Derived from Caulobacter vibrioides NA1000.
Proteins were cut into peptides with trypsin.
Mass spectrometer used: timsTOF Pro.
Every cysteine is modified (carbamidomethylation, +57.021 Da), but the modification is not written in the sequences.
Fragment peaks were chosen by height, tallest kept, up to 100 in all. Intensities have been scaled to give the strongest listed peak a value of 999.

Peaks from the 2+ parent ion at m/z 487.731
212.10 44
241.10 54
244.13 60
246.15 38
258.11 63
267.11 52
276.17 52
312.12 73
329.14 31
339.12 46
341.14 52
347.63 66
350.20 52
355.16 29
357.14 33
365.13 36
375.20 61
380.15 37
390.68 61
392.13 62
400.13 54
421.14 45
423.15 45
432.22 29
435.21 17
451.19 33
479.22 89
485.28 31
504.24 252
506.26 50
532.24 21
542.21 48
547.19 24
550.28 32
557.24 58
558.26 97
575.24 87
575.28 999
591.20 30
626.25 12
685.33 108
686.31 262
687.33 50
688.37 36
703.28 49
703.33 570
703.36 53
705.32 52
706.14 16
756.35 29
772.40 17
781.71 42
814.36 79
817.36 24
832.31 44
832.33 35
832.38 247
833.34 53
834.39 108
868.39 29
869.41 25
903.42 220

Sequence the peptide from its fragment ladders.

Converting the precursor at m/z 487.731 (2+) to neutral mass gives 973.447 Da.

Starting from water plus a proton (19.018), the y series reads from the C-terminus:
y2 246.15: +227.13 = a gap consistent with A + R, or L/I + N, or Q + V
y3 375.20: +129.05 = E
y4 504.24: +129.04 = E
y5 575.28: +71.04 = A
y6 703.33: +128.05 = Q
y7 832.38: +129.05 = E
y8 903.42: +71.04 = A
How far from the last y ion to MH+? 71.03 = A

Combined: AAEQAEE(227.13 Da). These steps give only the mass of each gap.

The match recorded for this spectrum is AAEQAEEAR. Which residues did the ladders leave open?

Gap 227.13 -> AR (227.138)
Whole peptide: calculated 973.446 Da, measured 973.447.

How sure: near certain
Labelled peaks: {"244.13": "a3", "246.15": "y2", "258.11": "internal-EQ", "329.14": "internal-AEQ", "375.20": "y3", "479.22": "precursor-NH3^2", "504.24": "y4", "558.26": "y5-NH3", "575.28": "y5", "685.33": "y6-H2O", "686.31": "y6-NH3", "703.33": "y6", "814.36": "y7-H2O", "832.38": "y7", "903.42": "y8"}